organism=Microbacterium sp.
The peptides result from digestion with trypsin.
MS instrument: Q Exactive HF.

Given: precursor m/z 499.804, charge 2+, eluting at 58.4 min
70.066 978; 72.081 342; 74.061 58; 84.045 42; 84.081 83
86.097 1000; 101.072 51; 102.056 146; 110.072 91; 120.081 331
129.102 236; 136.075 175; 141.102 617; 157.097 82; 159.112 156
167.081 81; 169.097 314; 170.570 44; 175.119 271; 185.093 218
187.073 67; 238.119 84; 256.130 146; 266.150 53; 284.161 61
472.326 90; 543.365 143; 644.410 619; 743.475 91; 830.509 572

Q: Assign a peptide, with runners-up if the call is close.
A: APSVTALLAR, confident

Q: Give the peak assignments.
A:
- immonium P, 70.066
- immonium V, 72.081
- immonium T, 74.061
- immonium L/I, 86.097
- a(2)+, 141.102
- PS-CO internal, 157.097
- PS-H2O internal, 167.081
- b(2)+, 169.097
- y(1)+, 175.119
- PS internal, 185.093
- b(3)-H2O+, 238.119
- b(3)+, 256.130
- PSV-H2O internal, 266.150
- PSV internal, 284.161
- y(4)+, 472.326
- y(5)+, 543.365
- y(6)+, 644.410
- y(7)+, 743.475
- y(8)+, 830.509

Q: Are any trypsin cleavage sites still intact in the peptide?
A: Missed cleavages: none.

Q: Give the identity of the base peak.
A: The ion immonium L/I gives the peak at m/z 86.097; it corresponds to the immonium ion of leucine or isoleucine.

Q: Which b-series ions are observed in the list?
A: b2 and b3.

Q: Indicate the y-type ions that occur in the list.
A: y1, y4, y5, y6, y7 and y8.